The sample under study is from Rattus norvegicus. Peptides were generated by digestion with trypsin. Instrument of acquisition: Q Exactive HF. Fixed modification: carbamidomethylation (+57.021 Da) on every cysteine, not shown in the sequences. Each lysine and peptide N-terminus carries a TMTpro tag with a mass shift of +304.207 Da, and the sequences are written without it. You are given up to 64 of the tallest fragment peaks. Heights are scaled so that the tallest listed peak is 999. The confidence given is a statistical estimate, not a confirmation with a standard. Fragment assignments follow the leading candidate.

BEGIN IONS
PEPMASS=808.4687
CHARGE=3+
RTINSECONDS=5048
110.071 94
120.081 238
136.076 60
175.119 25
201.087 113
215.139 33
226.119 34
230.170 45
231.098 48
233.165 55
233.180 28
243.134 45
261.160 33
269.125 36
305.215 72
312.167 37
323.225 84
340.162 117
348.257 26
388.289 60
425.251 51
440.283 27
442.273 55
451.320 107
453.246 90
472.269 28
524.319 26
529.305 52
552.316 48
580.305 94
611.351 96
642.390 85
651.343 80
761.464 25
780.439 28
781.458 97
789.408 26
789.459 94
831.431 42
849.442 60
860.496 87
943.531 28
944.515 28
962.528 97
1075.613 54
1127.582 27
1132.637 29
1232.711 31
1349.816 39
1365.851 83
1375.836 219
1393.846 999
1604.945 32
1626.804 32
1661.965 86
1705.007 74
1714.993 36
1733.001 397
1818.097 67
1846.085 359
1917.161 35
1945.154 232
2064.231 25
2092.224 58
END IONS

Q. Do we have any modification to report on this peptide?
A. No, none.

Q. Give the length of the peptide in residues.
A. The peptide is 18 residues long.

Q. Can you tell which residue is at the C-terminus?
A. A, alanine.

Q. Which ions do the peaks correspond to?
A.
442.273: b1
529.305: b2
642.390: b3
789.459: b4
860.496: b5
1393.846: b7
1604.945: b10
1661.965: b11
1733.001: b12
1846.085: b13
1945.154: b14
2092.224: b15
201.087: y2-H2O
943.531: b6-H2O
472.269: b6-H2O++
1375.836: b7-H2O
1714.993: b12-H2O
761.464: a4
1365.851: a7
1705.007: a12
1818.097: a13
1917.161: a14
2064.231: a15
215.139: internal-LE-CO
233.165: internal-LF-CO
243.134: internal-LE
261.160: internal-LF
269.125: internal-PGGG
340.162: internal-PGGGA
453.246: internal-PGGGAL
110.071: immonium H
120.081: immonium F
305.215: intact tag

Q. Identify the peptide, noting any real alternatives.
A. HSLFATKPGGGALVFLEA (99%)

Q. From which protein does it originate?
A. N-acetylgalactosamine kinase (Galk2, Q5XIG6), residues 441 to 458.

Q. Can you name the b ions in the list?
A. b1, b2, b3, b4, b5, b7, b10, b11, b12, b13, b14 and b15.